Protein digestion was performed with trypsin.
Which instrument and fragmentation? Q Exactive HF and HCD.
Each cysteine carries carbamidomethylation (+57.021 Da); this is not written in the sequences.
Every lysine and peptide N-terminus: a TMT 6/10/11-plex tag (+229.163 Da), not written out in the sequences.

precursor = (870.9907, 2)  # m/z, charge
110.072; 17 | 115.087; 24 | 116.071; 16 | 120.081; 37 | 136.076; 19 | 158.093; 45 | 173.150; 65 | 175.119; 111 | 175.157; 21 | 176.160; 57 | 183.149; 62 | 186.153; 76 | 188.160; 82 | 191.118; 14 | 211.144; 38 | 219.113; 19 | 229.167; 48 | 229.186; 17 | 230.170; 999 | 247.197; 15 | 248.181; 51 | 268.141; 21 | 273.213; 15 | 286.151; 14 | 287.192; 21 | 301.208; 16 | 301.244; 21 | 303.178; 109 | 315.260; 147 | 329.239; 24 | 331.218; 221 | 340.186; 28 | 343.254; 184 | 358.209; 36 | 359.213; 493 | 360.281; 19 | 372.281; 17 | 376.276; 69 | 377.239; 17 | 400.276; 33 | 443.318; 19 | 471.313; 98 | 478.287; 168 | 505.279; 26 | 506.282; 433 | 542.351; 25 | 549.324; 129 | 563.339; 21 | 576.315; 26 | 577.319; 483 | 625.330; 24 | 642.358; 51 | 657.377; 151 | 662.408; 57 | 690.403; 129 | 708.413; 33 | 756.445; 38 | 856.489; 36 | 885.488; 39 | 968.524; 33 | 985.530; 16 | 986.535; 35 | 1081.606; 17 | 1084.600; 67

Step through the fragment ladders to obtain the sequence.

The uncharged mass of the precursor at m/z 870.9907 (2+) is 1739.967 Da.

y ladder as read from the C-terminus, with water plus a proton (19.018) as the base:
y1 175.119: +156.101 = R
y? 303.178: +128.059 = tentatively Q, or A + G, order unknown
y? 642.358: +339.180 = unidentified residues
y? 856.489: +214.131 = tentatively L/I + T, order unknown
y? 985.530: +129.041 = E
y? 1084.600: +99.070 = V
Last y -> MH+ (whole peptide): 656.37 = unidentified residues

We read the b series from the N-terminus, starting from a proton (1.007):
b1 343.254: +342.247 = L/I with the terminal +229.16
b2 471.313: +128.059 = Q
b3 542.351: +71.038 = A
b4 657.377: +115.026 = D
b5 756.445: +99.068 = V
b6 885.488: +129.043 = E
b7 986.535: +101.047 = T

From b 986.535, y 642.358 and the neutral mass: 113.09 = L/I

From these steps alone: LQADVETL[gap 339.180][gap 128.059]R. Any L could be I.

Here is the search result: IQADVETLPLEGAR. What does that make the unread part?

PLE accounts for the 339.180 gap (calc. 339.179).
GA accounts for the 128.059 gap (calc. 128.059).
Peptide mass: 1739.962 Da (calculated).

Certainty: confident, 99%
Marked peaks:
- whole tag, 230.17
- b1, 343.25
- b4, 657.38
- a1, 315.26
- y1, 175.12
- y3, 303.18
- b2, 471.31
- y10, 1084.60
- y6, 642.36
- y1-NH3, 158.09
- b6, 885.49
- b5, 756.45
- y8, 856.49
- b7, 986.54
- b7-H2O, 968.52
- internal PLE, 340.19
- b3, 542.35
- y6-NH3, 625.33
- a2, 443.32
- b8-H2O, 1081.61
- y9, 985.53
- y3-NH3, 286.15